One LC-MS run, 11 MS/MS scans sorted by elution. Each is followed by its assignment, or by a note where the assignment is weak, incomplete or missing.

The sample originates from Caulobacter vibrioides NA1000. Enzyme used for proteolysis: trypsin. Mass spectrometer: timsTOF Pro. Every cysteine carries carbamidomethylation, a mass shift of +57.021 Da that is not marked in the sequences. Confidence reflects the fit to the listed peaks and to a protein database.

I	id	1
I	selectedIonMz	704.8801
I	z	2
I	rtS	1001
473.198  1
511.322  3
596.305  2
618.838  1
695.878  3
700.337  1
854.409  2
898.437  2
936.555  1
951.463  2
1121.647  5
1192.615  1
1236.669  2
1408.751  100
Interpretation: TADNAARPTPPVAK
Certainty: highly likely
Modified residues: none | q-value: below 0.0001 | Neutral mass: 1407.746 Da | Peptide ends: one end was not made by the enzyme
Annotation: 473.20: b5 | 511.32: y5 | 596.31: b12++ | 618.84: y12++ | 695.88: precursor-H2O++ | 700.34: b7 | 898.44: b9 | 936.56: y9 | 1121.65: y11 | 1236.67: y12 | 1408.75: precursor

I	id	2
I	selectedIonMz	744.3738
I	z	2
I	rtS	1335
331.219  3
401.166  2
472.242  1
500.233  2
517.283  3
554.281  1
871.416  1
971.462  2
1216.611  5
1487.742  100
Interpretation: VGDQ[Deamidated]VVASVDADRR
Certainty: highly likely
Modified residues: deamidation on Q4 | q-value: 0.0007 | Neutral mass: 1486.733 Da
Annotation: 331.22: y2 | 401.17: b4 | 472.24: a5 | 500.23: b5 | 517.28: y4 | 971.46: b10 | 1487.74: precursor

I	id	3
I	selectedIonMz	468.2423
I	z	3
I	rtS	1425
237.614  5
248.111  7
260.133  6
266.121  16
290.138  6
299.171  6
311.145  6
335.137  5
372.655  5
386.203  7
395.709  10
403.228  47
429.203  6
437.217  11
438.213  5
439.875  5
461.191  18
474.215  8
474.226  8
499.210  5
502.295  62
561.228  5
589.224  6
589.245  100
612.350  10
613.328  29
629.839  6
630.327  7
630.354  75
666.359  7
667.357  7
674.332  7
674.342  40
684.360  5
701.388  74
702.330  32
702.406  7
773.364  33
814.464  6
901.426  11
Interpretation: GAHAHDIAQVLDR
Certainty: almost certain
Modified residues: none | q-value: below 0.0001 | Neutral mass: 1401.705 Da | Peptide ends: one end was not made by the enzyme
Annotation: 237.61: b5++ | 248.11: b3-H2O | 266.12: b3 | 299.17: internal AQV | 386.20: y3-NH3 | 403.23: y3 | 474.23: b5 | 502.30: y4 | 589.25: b6 | 612.35: y5-H2O | 613.33: y5-NH3 | 630.35: y5 | 674.33: a7 | 684.36: y6-NH3 | 701.39: y6 | 702.33: b7 | 773.36: b8 | 814.46: y7 | 901.43: b9

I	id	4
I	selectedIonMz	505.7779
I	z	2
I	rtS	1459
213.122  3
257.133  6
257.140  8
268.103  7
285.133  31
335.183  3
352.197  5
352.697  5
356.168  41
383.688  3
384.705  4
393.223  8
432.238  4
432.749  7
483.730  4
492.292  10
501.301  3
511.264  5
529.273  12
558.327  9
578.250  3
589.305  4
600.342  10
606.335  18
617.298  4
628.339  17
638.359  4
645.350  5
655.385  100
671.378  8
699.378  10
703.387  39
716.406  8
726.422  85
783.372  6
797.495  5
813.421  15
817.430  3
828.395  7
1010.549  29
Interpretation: FHAPGGLGVR
Certainty: highly likely
Modified residues: none | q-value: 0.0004 | Neutral mass: 1009.541 Da | Peptide ends: one end was not made by the enzyme
Annotation: 257.14: a2 | 285.13: b2 | 356.17: b3 | 432.24: y9++ | 501.30: y5 | 558.33: y6 | 638.36: y7-NH3 | 655.39: y7 | 726.42: y8 | 1010.55: precursor

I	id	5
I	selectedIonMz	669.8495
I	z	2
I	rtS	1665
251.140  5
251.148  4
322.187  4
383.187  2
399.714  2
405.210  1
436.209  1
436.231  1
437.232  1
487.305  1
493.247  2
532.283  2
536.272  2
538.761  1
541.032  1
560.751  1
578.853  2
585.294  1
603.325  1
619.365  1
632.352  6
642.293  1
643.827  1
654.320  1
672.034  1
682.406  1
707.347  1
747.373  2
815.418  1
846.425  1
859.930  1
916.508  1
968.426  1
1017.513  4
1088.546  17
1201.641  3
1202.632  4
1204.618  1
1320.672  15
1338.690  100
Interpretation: HLANGVDGVMLGR
Certainty: almost certain
Modified residues: none | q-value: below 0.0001 | Neutral mass: 1337.684 Da | Peptide ends: one end was not made by the enzyme
Annotation: 251.15: b2 | 322.19: b3 | 436.23: b4 | 493.25: b5 | 536.27: y11-NH3++ | 632.35: y6 | 707.35: b7 | 747.37: y7 | 846.43: b9-NH3 | 1017.51: y10 | 1088.55: y11 | 1201.64: y12 | 1338.69: precursor

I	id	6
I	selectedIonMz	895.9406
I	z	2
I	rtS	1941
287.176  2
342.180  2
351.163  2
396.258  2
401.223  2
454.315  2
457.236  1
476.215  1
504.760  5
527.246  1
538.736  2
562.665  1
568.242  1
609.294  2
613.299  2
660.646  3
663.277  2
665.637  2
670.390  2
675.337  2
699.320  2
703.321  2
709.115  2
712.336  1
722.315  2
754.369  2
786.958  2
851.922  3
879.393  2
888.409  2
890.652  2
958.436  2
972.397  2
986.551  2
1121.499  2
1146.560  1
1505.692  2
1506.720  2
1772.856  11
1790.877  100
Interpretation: YPSYGLNYYQQKPVA
Certainty: more likely than not
Neutral mass: 1789.867 Da
Annotation: 568.24: b5 | 670.39: y6 | 958.44: b8 | 1121.50: b9 | 1790.88: precursor

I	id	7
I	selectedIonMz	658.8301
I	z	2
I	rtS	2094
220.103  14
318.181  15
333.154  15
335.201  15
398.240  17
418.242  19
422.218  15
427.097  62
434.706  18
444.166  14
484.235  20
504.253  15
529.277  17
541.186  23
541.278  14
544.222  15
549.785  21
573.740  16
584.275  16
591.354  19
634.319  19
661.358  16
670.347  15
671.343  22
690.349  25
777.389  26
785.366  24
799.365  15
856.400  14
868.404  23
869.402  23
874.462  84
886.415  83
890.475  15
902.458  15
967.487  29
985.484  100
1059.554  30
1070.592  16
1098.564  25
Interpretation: SPVITDGDTVLAE
Certainty: more likely than not
Neutral mass: 1315.646 Da
Annotation: 670.35: b7 | 785.37: b8 | 868.40: b9-H2O | 869.40: b9-H2O isotope | 886.42: b9 | 985.48: b10 | 1098.56: b11

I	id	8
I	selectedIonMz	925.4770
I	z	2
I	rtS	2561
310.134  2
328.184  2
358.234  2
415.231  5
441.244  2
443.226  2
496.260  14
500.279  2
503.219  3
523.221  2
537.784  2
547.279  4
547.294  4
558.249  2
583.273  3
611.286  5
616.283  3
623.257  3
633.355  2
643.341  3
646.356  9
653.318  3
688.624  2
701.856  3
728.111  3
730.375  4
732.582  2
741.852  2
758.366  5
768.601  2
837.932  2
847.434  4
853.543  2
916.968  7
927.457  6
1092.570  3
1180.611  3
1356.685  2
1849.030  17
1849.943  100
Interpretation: SAQGVDLSPLSALDPSHR
Certainty: highly likely
Modified residues: none | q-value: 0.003 | Neutral mass: 1848.939 Da | Peptide ends: one end was not made by the enzyme
Annotation: 415.23: a5 | 443.23: b5 | 496.26: y4 | 537.78: y10-H2O++ | 558.25: b6 | 611.29: y5 | 653.32: b7-H2O | 758.37: b8 | 1092.57: y10

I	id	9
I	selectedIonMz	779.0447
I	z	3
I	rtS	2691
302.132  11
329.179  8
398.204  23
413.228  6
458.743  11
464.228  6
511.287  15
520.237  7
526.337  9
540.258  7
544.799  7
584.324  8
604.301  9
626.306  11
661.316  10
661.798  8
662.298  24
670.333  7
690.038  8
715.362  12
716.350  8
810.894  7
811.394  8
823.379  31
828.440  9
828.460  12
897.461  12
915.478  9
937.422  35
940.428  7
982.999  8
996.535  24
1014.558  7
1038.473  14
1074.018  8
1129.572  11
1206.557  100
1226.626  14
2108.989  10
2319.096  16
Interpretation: NLTSIDALSVDPATNSCLNMAK
Certainty: highly likely
Modified residues: only the fixed ones | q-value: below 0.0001 | Neutral mass: 2334.112 Da | Peptide ends: one end was not made by the enzyme
Annotation: 302.13: internal SVD | 329.18: b3 | 398.20: b4-H2O | 511.29: b5-H2O | 715.36: b7 | 810.89: y15++ | 811.39: y15++ isotope | 823.38: y7 | 828.44: b8 | 897.46: b9-H2O | 915.48: b9 | 937.42: y8 | 996.54: b10-H2O | 1038.47: y9 | 1129.57: b11 | 1206.56: y11 | 1226.63: b12

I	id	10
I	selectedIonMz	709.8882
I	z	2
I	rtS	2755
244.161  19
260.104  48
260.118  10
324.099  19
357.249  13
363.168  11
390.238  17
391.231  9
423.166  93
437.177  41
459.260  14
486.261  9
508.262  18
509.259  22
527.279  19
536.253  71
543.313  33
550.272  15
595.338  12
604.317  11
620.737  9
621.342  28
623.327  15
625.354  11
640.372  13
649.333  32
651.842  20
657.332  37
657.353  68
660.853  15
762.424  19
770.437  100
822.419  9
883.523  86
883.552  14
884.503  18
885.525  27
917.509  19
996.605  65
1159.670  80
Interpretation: VCYLLLNGELPK
Certainty: almost certain
Modified residues: only the fixed ones | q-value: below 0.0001 | Neutral mass: 1417.762 Da | Peptide ends: one end was not made by the enzyme
Annotation: 244.16: y2 | 260.10: b2 | 324.10: internal CY | 357.25: y3 | 390.24: internal YLL | 423.17: b3 | 536.25: b4 | 543.31: y5 | 621.34: a5 | 649.33: b5 | 651.84: y11-NH3++ | 657.35: y6 | 762.42: b6 | 770.44: y7 | 883.52: y8 | 996.61: y9 | 1159.67: y10

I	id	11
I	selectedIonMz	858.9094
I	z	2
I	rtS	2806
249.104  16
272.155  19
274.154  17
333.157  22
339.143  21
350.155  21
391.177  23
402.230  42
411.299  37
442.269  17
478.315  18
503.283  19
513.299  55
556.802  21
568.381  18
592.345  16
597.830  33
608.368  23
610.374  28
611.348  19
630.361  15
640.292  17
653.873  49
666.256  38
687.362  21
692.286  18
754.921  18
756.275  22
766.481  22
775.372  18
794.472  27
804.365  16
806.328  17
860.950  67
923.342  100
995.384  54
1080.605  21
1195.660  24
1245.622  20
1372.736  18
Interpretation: LASGLPALAPCTPTGCM
Certainty: about even
Neutral mass: 1715.804 Da
Annotation: 442.27: b5 | 592.35: b7-H2O | 666.26: y6 | 766.48: a9 | 794.47: b9 | 923.34: y8